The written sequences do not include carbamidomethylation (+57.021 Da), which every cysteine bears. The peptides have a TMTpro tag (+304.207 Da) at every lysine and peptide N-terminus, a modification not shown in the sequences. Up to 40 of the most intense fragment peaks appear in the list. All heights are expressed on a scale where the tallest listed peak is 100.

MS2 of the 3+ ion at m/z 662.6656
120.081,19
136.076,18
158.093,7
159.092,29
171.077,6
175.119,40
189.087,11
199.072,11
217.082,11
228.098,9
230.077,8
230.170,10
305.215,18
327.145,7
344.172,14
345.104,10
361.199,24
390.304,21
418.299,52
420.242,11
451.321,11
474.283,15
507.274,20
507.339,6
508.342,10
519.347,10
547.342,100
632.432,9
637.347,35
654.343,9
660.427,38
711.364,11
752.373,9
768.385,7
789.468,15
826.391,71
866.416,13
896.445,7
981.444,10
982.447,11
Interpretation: IELESEDNDYLWR
Est. probability: 99%
Modifications: only the fixed ones
Mass error: +2.4 ppm
Matched intensity: 71%
Bonds covered: 11 of 12
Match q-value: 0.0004
Observed mass: 1984.975 Da
Residues the ladder does not order: S5-E6
What each peak is: b2 = 547.34 | b1 = 418.30 | y1 = 175.12 | b3 = 660.43 | y4 = 637.35 | W immonium = 159.09 | y2 = 361.20 | a1 = 390.30 | Y immonium = 136.08 | whole tag = 305.22 | b4 = 789.47 | y3 = 474.28 | y2-NH3 = 344.17 | y6 = 866.42 | internal ES-H2O = 199.07 | internal ES = 217.08 | internal ES-CO = 189.09 | y7 13C = 982.45 | a2 = 519.35 | y7 = 981.44 | internal DND = 345.10 | a3 = 632.43 | y5 = 752.37 | internal DN = 230.08 | y1-NH3 = 158.09

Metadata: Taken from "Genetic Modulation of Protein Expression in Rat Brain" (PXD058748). This one is from Rattus norvegicus. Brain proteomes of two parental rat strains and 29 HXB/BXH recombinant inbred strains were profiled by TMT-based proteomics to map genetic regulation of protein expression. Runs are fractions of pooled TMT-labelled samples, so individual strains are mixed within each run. enzyme=trypsin. MS instrument: Orbitrap Fusion | fragmentation: HCD.